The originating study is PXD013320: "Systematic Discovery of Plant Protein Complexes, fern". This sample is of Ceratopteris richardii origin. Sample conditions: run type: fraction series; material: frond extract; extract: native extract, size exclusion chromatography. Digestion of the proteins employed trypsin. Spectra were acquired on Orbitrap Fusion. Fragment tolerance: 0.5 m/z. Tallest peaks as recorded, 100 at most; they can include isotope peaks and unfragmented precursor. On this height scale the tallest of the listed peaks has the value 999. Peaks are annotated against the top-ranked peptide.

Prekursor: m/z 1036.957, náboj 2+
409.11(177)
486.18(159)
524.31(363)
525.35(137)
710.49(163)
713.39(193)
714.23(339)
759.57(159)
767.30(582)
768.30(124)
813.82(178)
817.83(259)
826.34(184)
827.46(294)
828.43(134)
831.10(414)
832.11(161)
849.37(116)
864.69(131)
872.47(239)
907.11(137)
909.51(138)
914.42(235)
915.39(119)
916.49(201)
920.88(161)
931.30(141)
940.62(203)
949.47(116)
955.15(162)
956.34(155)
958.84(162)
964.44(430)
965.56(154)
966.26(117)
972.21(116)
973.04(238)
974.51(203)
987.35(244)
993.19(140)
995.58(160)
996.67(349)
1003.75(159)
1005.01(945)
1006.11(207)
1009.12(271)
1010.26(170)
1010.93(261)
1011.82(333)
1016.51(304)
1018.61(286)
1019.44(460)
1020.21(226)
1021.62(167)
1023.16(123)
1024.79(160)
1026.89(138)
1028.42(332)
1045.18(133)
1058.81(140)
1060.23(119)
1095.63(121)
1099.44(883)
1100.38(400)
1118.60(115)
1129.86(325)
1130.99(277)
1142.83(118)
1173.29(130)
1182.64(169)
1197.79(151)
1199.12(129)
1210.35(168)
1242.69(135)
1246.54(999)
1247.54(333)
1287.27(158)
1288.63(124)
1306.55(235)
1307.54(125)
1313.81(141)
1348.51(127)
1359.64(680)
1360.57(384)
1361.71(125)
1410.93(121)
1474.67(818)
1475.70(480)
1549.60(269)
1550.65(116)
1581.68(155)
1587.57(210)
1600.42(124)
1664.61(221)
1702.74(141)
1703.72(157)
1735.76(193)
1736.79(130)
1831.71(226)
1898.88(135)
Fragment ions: 409.11 y3 +AYR; 524.31 y4 +D; 767.30 y6 +GW; 914.42 y7 +M[Oxidation]; 1028.42 y8 +N; 1099.44 y9 +A; 1246.54 y10 +M[Oxidation]; 1359.64 y11 +L; 1474.67 y12 +D; 1587.57 y13 +I; 1702.74 y14 +D; 1831.71 y15 +E; 916.49 y15(2+); 486.18 b4; 714.23 b6 +ID; 827.46 b7 +L; 974.51 b8 +M[Oxidation]; 1306.55 b11 +ANM[Oxidation]; 1549.60 b13 +GW; 1664.61 b14 +D; 1735.76 b15 +A; 1898.88 b16 +Y; 1288.63 b11-18; 525.35 y4 isotope; 768.30 y6 isotope; 828.43 b7 isotope; 915.39 y7 isotope; 1100.38 y9 isotope; 1247.54 y10 isotope; 1307.54 b11 isotope; 1360.57 y11 isotope; 1475.70 y12 isotope; 1550.65 b13 isotope; 1703.72 y14 isotope; 1736.79 b15 isotope
Best match: LQEDIDLM[Oxidation]ANM[Oxidation]GWDAYR [99%]
Mods: oxidation on M8 and oxidation on M11
Chemical formula: C88H133N23O31S2
Cleavages seen: 14 of 16
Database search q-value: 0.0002
Source protein: Beta-glucosidase (KP509_11G082200, A0A8T2TRM4)
Location: 87-103
Species: Ceratopteris richardii
Neutral mass: 2071.899 Da
Residues the ladder does not order: L1-Q2, G12-W13